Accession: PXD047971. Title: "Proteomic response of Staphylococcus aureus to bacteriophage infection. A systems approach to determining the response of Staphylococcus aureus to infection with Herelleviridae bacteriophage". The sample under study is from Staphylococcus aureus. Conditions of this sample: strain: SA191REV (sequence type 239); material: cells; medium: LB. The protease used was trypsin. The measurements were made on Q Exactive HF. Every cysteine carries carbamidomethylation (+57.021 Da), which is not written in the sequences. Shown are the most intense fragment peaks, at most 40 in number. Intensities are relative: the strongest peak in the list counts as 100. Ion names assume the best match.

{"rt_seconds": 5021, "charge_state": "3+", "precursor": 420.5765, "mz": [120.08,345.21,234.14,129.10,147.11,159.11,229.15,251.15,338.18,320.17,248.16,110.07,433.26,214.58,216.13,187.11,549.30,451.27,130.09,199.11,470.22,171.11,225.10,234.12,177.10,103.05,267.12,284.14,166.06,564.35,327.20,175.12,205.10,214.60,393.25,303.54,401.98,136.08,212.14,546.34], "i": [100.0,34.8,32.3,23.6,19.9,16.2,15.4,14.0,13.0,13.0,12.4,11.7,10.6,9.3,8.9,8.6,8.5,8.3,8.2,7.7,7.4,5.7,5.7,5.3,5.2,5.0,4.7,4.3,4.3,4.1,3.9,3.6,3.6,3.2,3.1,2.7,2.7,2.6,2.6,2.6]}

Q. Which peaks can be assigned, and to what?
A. 147.11 is y1+ | 248.16 is y2+ | 345.21 is y3+ | 549.30 is y5+ | 251.15 is b2+ | 338.18 is b3+ | 451.27 is b4+ | 564.35 is b5+ | 129.10 is y1-H2O+ | 130.09 is y1-NH3+ | 327.20 is y3-H2O+ | 320.17 is b3-H2O+ | 433.26 is b4-H2O+ | 546.34 is b5-H2O+ | 171.11 is int PT-CO | 177.10 is int FG-CO | 199.11 is int PT | 205.10 is int FG | 225.10 is int HS | 110.07 is imm H | 120.08 is imm F

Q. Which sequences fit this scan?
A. IHSILFGFPTK [almost certain]